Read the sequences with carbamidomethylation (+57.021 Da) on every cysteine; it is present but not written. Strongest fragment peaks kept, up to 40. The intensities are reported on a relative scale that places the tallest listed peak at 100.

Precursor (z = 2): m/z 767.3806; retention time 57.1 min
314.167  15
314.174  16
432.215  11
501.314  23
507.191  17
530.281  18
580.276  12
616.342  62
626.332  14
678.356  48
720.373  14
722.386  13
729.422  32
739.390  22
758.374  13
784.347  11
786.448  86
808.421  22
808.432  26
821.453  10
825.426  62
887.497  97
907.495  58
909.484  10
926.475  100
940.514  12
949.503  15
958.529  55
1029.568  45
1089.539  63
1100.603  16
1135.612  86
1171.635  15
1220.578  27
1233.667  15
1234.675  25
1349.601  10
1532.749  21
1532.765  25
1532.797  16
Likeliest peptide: LAEMYTFFENLR (confidence 0.99)
Modified residues: none; Elemental formula: C71H104N16O20S; Calculated mass: 1532.7334 Da; Precursor error: +8.7 ppm; Matched intensity: 26%; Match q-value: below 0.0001; Order taken from the database: L1-E3, F8-R12
Annotation:
314.167  15 <unassigned>
314.174  16 <b3+>
432.215  11 <unassigned>
501.314  23 <unassigned>
507.191  17 <unassigned>
530.281  18 <unassigned>
580.276  12 <unassigned>
616.342  62 <unassigned>
626.332  14 <unassigned>
678.356  48 <y5+>
720.373  14 <unassigned>
722.386  13 <unassigned>
729.422  32 <unassigned>
739.390  22 <unassigned>
758.374  13 <prec-H2O++>
784.347  11 <unassigned>
786.448  86 <unassigned>
808.421  22 <unassigned>
808.432  26 <unassigned>
821.453  10 <unassigned>
825.426  62 <y6+>
887.497  97 <unassigned>
907.495  58 <unassigned>
909.484  10 <unassigned>
926.475  100 <y7+>
940.514  12 <unassigned>
949.503  15 <unassigned>
958.529  55 <unassigned>
1029.568  45 <unassigned>
1089.539  63 <y8+>
1100.603  16 <unassigned>
1135.612  86 <unassigned>
1171.635  15 <unassigned>
1220.578  27 <y9+>
1233.667  15 <unassigned>
1234.675  25 <unassigned>
1349.601  10 <unassigned>
1532.749  21 <unassigned>
1532.765  25 <unassigned>
1532.797  16 <unassigned>

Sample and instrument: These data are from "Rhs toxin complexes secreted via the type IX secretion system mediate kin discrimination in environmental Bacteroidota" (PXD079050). This one is from Chryseobacterium nematophagum. Conditions of this sample: material: culture supernatant (secreted proteins); time: overnight culture; extract: TCA precipitation. The protease used was trypsin. The measurements were made on timsTOF HT.